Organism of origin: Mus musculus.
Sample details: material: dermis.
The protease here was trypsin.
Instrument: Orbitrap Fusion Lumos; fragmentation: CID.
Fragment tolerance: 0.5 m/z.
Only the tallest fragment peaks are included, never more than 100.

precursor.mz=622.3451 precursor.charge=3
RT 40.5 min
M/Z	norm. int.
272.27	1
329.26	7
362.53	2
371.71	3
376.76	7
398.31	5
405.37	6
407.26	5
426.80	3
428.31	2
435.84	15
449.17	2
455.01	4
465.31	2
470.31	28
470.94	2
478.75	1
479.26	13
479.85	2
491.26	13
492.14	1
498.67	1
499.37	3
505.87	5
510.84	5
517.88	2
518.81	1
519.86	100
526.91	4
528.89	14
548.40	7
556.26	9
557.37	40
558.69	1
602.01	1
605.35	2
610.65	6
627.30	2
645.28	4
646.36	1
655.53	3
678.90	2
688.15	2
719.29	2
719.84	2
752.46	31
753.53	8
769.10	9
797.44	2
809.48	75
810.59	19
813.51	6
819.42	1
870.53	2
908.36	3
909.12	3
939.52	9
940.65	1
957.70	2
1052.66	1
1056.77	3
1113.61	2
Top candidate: [TMTpro]-GEPGPAGSVGPVGAVGPR (prob. 0.99)
PTMs: a TMTpro tag on the N-terminus
Monoisotopic mass: 1864.0128 Da
Mass error: +0.4 ppm
Intensity explained: 80%
Bond coverage: 11 of 17
Protein match: Collagen alpha-2(I) chain (Col1a2, Q01149)
Organism: Mus musculus
Explained peaks: b9-H2O++ (519.86), y9 (809.48), b10++ (557.37), y8 (752.46), y9 13C (810.59), b7++ (435.84), b9++ (528.89), b2 (491.26), b8++ (479.26), y6 (556.26), b15++ (769.10), b8-H2O (939.52), y8 13C (753.53), y8++ (376.76), b10-H2O++ (548.40), y3 (329.26), y9++ (405.37), b6 (813.51), y12++ (526.91), y10++ (455.01), b4 (645.28), y5 (499.37), b10 (1113.61), y4 (428.31), b7 (870.53), b4-H2O (627.30), b8-H2O 13C (940.65), b4 13C (646.36), b2 13C (492.14)